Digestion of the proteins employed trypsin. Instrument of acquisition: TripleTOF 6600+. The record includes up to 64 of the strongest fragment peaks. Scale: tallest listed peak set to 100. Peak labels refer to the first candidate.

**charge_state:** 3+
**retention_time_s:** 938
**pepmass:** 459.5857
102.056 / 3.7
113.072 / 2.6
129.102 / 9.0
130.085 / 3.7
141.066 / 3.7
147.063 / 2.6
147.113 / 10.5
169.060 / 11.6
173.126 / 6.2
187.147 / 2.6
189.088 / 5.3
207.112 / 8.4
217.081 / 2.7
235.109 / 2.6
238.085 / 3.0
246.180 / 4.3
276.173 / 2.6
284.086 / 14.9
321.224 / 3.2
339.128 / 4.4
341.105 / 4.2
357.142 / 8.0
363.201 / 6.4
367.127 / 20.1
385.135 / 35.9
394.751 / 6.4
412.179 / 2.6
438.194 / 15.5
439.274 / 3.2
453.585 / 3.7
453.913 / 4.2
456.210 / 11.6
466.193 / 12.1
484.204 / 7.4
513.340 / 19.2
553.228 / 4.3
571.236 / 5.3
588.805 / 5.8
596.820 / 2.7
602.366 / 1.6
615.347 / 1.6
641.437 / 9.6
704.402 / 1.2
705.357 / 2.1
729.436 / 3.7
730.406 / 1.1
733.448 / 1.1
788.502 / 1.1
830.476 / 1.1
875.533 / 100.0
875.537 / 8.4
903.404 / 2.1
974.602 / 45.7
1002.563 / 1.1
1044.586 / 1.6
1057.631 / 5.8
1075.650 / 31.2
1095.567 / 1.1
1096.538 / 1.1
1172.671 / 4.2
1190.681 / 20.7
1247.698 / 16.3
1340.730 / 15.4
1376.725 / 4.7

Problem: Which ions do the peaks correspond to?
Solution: {"102.056": "a1", "129.102": "y1-H2O", "130.085": "y1-NH3", "147.113": "y1", "169.060": "b2-H2O", "189.088": "internal-DT-CO", "207.112": "internal-SF-CO", "217.081": "internal-DT", "235.109": "internal-SF", "246.180": "y2", "276.173": "internal-FK", "284.086": "b3-H2O", "321.224": "y6^2", "363.201": "internal-SFK", "385.135": "b4-H2O", "394.751": "y7^2", "453.585": "precursor-H2O^3", "453.913": "precursor-NH3^3", "484.204": "b5-H2O", "513.340": "y5", "571.236": "b6-H2O", "615.347": "y12-H2O^2", "641.437": "y6", "788.502": "y7", "875.533": "y8", "974.602": "y9", "1057.631": "y10-H2O", "1075.650": "y10", "1172.671": "y11-H2O", "1190.681": "y11", "1247.698": "y12"}

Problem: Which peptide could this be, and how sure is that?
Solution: EGDTVSFKGPIVK [0.99]

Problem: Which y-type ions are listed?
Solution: y1, y2, y5, y6, y7, y8, y9, y10, y11 and y12.

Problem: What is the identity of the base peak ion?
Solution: Ion y8 is the peak at m/z 875.533: the last 8 residues (SFKGPIVK), charge 1+.